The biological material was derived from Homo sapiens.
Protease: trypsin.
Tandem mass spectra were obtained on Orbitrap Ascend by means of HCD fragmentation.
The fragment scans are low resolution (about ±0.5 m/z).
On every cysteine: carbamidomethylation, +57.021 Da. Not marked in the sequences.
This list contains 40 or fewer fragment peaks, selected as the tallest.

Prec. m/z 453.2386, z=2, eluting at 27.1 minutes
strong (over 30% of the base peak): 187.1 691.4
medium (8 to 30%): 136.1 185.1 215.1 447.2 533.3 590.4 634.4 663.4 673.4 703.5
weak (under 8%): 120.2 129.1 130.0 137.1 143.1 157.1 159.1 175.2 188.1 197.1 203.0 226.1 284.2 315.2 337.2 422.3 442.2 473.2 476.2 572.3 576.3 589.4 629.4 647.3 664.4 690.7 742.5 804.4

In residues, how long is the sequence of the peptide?
A total of 9 residues.

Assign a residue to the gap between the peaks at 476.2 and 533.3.
Observed 57.1, residue mass 57.0, matched to glycine (G).

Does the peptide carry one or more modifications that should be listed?
Yes, this peptide has a heavy SILAC label on R9.

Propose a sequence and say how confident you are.
TLGTGSFGR[Label:13C(6)15N(4)] [high, 99%]

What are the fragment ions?
imm. F 120.2 | y1 185.1 | a2 187.1 | b2-H2O 197.1 | b2 215.1 | y4 476.2 | y5 533.3 | y6 634.4 | b7 664.4 | y7-H2O 673.4 | y7 691.4 | b8-H2O 703.5 | y8 804.4

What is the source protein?
cAMP-dependent protein kinase catalytic subunit alpha (PRKACA, P17612), residues 49 to 57; it is shared, with other genes numbering 1.